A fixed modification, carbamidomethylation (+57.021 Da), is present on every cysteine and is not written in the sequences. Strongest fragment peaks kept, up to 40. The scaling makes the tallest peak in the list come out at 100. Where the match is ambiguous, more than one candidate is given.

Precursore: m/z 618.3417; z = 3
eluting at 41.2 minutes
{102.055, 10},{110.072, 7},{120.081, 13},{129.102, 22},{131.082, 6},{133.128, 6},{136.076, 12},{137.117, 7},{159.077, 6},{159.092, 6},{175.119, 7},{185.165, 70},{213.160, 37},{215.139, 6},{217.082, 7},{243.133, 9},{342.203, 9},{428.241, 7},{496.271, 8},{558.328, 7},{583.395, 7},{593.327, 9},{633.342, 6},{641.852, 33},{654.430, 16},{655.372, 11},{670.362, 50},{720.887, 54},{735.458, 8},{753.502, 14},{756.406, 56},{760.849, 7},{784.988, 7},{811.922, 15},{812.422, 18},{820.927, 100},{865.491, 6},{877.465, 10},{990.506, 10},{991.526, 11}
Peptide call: VLEATGPGGSQAINNLRR (high, 90%)
Theoretical neutral mass: 1851.9915 Da
Mass error: +6.3 ppm
Backbone bonds with an ion: 8 of 17
Protein's organism: Homo sapiens
Neutral mass: 1852.003 Da
Annotated peaks: immonium E = 102.055, internal TG-CO = 131.082, internal TG = 159.077, y1 = 175.119, a2 = 185.165, b2 = 213.160, internal LE-CO = 215.139, internal LE = 243.133, b3 = 342.203, b5-H2O = 496.271, y11^2 = 593.327, y12-NH3^2 = 633.342, y12^2 = 641.852, y13^2 = 670.362, y14^2 = 720.887, y15^2 = 756.406, y16-H2O^2 = 811.922, y16-H2O^2+i = 812.422, y16^2 = 820.927, y17^2 = 877.465

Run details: organism=Homo sapiens. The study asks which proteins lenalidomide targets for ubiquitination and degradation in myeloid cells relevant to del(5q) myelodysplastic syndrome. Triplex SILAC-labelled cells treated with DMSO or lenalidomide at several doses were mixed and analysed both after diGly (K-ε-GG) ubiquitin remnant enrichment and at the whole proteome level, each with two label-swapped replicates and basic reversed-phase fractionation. Conditions of this sample: extract: whole proteome; method: triplex SILAC (light/medium/heavy), basic reversed-phase fractionation, Q Exactive; silac mix: light DMSO, medium lenalidomide 1 uM, heavy lenalidomide 10 uM; fraction: 07. Protein cleavage by trypsin. Precursors were fragmented using HCD.